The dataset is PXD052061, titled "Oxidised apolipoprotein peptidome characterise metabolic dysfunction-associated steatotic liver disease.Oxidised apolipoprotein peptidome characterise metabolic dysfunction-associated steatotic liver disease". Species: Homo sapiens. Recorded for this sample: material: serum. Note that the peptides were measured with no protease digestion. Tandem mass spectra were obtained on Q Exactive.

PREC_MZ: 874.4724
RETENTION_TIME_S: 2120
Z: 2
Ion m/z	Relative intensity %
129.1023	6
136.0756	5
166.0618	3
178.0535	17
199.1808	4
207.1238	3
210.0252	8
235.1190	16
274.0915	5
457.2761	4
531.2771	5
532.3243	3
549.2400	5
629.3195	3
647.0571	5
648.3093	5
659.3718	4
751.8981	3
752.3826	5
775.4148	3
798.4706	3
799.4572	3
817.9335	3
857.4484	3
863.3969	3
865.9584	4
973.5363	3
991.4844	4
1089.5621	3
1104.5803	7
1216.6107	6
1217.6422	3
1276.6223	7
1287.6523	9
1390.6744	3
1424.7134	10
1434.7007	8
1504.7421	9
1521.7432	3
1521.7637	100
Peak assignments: a2 (199.1808), int(PH-CO) (207.1238), int(PH) (235.1190), int(SQKI) (457.2761), y5 (531.2771), b5 (532.3243), int(PHANE) (549.2400), int(PHANEV) (648.3093), y6 (659.3718), b14++ (751.8981), y14-H2O++ (752.3826), b7 (775.4148), y15++ (817.9335), b8-NH3 (857.4484), precursor-NH3++ (865.9584), y9 (973.5363), b10 (1089.5621), y11 (1216.6107), b11 (1217.6422), y12 (1287.6523), y13 (1424.7134), y14-NH3 (1504.7421), y14 (1521.7637)
Best candidate: LLPHANEVSQKIGDNL
How sure: confident
Matched intensity: 70%
Backbone bonds with an ion: 9 of 15
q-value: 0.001
From protein: Apolipoprotein A-IV (APOA4, P06727)
Position in protein: 113-128
Organism: Homo sapiens
Observed mass: 1746.930 Da